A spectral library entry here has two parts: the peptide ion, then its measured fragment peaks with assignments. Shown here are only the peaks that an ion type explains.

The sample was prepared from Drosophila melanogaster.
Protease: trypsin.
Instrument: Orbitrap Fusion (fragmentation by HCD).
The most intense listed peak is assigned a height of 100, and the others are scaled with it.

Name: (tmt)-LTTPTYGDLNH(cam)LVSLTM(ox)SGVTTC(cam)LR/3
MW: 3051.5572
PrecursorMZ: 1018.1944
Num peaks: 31
110.071 40 H immonium
133.043 11 C(cam) immonium
136.075 37 Y immonium
175.119 29 y1
230.169 100 intact tag
315.259 25 a1
343.253 49 b1
444.302 19 b2
545.348 48 b3
549.281 10 y4
741.383 10 b11-H2O 2+
743.448 18 b5
750.387 94 b11 2+
806.422 25 y7
856.464 38 b13 2+
890.976 25 b14-H2O 2+
893.451 24 y8
899.979 14 b14 2+
906.512 9 b6
963.541 12 b7
976.487 17 y9-CH4SO
996.860 44 precursor-CH4SO 3+
1077.532 40 y10-CH4SO
1078.560 55 b8
1190.616 28 y11-CH4SO
1191.634 12 b9
1277.651 66 y12-CH4SO
1305.689 69 b10
1341.637 13 y12
1376.713 62 y13-CH4SO
1489.798 36 y14-CH4SO
Reliability: probable

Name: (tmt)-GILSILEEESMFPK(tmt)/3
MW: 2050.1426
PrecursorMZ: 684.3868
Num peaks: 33
120.081 27 F immonium
191.085 2 int SM-CO
201.123 2 int LS
215.139 3 int LE-CO
219.080 2 int SM
230.169 15 intact tag
231.097 3 int EE-CO
237.168 7 y2 2+
241.082 13 int EE-H2O
243.134 7 int LE
259.092 12 int EE
287.191 3 b1
372.176 5 int LEE
372.281 4 a2
376.276 24 y1
400.277 6 b2
473.329 100 y2
513.361 13 b3
572.398 2 a4
582.382 17 b4-H2O
600.392 43 b4
620.397 19 y3
695.466 13 b5-H2O
713.476 56 b5
751.439 5 y4
798.565 2 a6
826.560 29 b6
838.469 8 y5
927.610 2 a7
955.603 25 b7
1084.646 7 b8
1282.712 8 b10-H2O
1300.719 2 b10
Reliability: secure

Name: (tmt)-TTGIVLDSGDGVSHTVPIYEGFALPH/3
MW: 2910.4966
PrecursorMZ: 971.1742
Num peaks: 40
110.071 86 H immonium
120.081 29 F immonium
136.076 16 Y immonium
156.076 100 y1
183.149 14 int PI-CO
197.103 11 int SH-CO
211.144 11 int PI
225.098 9 int SH
230.169 15 intact tag
235.118 75 y2-H2O
253.129 95 y2
293.113 7 int YE
308.135 11 int SHT-H2O
326.145 6 int SHT
331.217 7 b1
350.134 4 int YEG
366.213 4 y3
374.207 8 int PIY
432.266 6 b2
489.286 13 b3
503.249 5 int PIYE
574.377 10 a4
602.371 30 b4
701.439 33 b5
784.910 5 b14 2+
814.522 11 b6
826.427 13 b15-H2O 2+
835.431 11 b15 2+
875.962 7 b16-H2O 2+
884.965 6 b16 2+
929.550 27 b7
990.035 5 b18 2+
1188.629 13 b10
1189.630 15 b10 iso1
1245.651 13 b11
1246.654 14 b11 iso1
1344.719 9 b12
1413.740 6 b13-H2O
1431.751 11 b13
1432.751 13 b13 iso1
Reliability: secure

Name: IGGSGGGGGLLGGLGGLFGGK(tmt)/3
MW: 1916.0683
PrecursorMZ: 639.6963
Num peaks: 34
120.081 70 F immonium
143.118 6 a2
171.113 7 b2
177.102 3 int FG-CO
200.139 2 a3
205.097 3 int FG
228.134 9 b3
230.170 14 intact tag
285.155 3 int GGGL
297.156 2 b4-H2O
319.197 3 y4 2+
376.275 8 y1
433.297 26 y2
468.220 2 b7-H2O
490.318 100 y3
525.241 3 b8-H2O
543.252 2 b8
572.278 4 a9
582.262 9 b9-H2O
600.273 6 b9
637.387 55 y4
685.362 6 a10
695.346 9 b10-H2O
713.357 13 b10
750.471 4 y5
807.491 4 y6
808.433 3 b11-H2O
826.441 3 b11
864.513 9 y7
865.452 2 b12-H2O
912.487 3 a13
922.473 11 b13-H2O
940.484 14 b13
1149.602 3 b16-H2O
Reliability: secure

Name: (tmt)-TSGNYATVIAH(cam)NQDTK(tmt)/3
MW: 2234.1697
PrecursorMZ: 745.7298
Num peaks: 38
110.071 10 H immonium
136.075 53 Y immonium
230.170 100 intact tag
266.124 15 int AH(cam)
303.222 14 a1
309.130 8 int H(cam)N
331.217 21 b1
376.275 33 y1
418.249 11 b2
475.270 8 b3
477.323 65 y2
514.769 23 y6 2+
550.287 20 y7 2+
561.318 9 a4
589.314 61 b4
592.350 25 y3
606.830 14 y8 2+
701.368 10 b11 2+
703.384 8 y4-NH3
720.408 18 y4
724.381 17 a5
740.060 16 precursor-NH3 3+
752.376 43 b5
823.414 43 b6
834.451 37 y5
871.414 9 b14-NH3 2+
879.930 11 b14 2+
896.467 8 a7
906.451 28 b7-H2O
924.462 50 b7
1005.517 13 b8-H2O
1023.528 32 b8
1028.530 18 y6
1099.568 27 y7
1136.613 17 b9
1207.649 14 b10
1212.651 15 y8
1213.656 15 y8 iso1
Reliability: probable